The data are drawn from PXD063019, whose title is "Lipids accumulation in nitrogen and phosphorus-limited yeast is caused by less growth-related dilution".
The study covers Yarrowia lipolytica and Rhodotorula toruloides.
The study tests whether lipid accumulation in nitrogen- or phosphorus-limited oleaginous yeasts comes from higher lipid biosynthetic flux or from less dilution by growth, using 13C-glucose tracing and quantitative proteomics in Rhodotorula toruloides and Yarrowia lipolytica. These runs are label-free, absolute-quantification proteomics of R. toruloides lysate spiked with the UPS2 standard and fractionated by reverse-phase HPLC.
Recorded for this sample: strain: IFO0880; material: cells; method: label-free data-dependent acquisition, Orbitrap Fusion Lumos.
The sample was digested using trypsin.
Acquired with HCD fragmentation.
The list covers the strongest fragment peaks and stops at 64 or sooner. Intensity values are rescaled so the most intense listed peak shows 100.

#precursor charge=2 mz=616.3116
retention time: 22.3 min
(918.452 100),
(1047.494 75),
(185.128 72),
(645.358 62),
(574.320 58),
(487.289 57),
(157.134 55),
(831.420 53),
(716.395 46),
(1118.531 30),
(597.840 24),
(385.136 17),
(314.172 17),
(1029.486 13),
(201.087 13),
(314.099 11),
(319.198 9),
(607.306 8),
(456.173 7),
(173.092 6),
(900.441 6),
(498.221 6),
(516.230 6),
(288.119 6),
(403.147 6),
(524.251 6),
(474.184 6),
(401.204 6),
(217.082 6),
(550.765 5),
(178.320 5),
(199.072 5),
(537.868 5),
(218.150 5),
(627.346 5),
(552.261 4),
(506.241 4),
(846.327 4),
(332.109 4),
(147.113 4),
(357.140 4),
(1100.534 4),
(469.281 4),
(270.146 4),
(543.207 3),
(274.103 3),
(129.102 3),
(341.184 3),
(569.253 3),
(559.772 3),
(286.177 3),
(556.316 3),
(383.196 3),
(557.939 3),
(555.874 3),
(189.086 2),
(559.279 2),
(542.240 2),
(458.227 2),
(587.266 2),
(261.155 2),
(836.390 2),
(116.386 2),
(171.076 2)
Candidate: LAESDAASPATAK, high, 99%
Mods: none
Calculated monoisotopic mass: 1230.6092 Da
Matched intensity: 88%
Backbone bonds with an ion: 11 of 12
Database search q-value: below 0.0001
Fragment annotation: 918.45 (y10), 1047.49 (y11), 185.13 (b2), 645.36 (y7), 574.32 (y6), 487.29 (y5), 157.13 (a2), 831.42 (y9), 716.40 (y8), 1118.53 (y12), 314.17 (b3), 1029.49 (y11-H2O), 201.09 (internal AE), 314.10 (internal ESD-H2O), 319.20 (y3), 607.31 (precursor-H2O^2), 173.09 (internal AT), 900.44 (y10-H2O), 498.22 (b5-H2O), 516.23 (b5), 288.12 (internal AES), 403.15 (internal AESD), 524.25 (y11^2), 401.20 (b4), 217.08 (internal ES), 550.77 (y12-H2O^2), 199.07 (internal ES-H2O), 218.15 (y2), 627.35 (y7-H2O), 332.11 (internal ESD), 147.11 (y1), 469.28 (y5-H2O), 270.15 (internal PAT), 274.10 (internal SDA), 129.10 (y1-H2O), 341.18 (internal PATA), 569.25 (b6-H2O), 559.77 (y12^2), 286.18 (a3), 383.20 (b4-H2O), 189.09 (internal ES-CO), 587.27 (b6)